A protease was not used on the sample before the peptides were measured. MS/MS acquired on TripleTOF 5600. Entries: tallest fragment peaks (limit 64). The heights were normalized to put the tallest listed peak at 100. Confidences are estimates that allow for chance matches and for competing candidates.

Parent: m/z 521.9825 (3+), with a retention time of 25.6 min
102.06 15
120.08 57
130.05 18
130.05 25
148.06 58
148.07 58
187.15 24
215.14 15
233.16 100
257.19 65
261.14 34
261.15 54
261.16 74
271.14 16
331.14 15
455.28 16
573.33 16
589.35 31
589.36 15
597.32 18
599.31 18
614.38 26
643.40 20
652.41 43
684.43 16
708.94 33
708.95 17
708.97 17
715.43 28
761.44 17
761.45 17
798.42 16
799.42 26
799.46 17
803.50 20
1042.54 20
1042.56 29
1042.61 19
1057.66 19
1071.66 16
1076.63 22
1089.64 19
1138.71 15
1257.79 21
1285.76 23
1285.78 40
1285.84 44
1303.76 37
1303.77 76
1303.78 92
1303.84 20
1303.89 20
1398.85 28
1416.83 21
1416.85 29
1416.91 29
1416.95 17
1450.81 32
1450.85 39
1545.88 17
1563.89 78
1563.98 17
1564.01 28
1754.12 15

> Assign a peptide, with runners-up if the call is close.
IFVKTLTGKTITLE
Probability: 99%

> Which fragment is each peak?
102.06 immonium E; 120.08 immonium F; 233.16 a2; 261.14 y2; 261.16 b2; 589.36 b5; 643.40 b12-H2O++; 652.41 b12++; 684.43 b6-H2O; 708.94 b13++; 761.44 y7; 803.50 b7; 1071.66 b10-H2O; 1076.63 y10; 1285.78 b12-H2O; 1303.78 b12; 1398.85 b13-H2O; 1416.91 b13; 1450.85 y13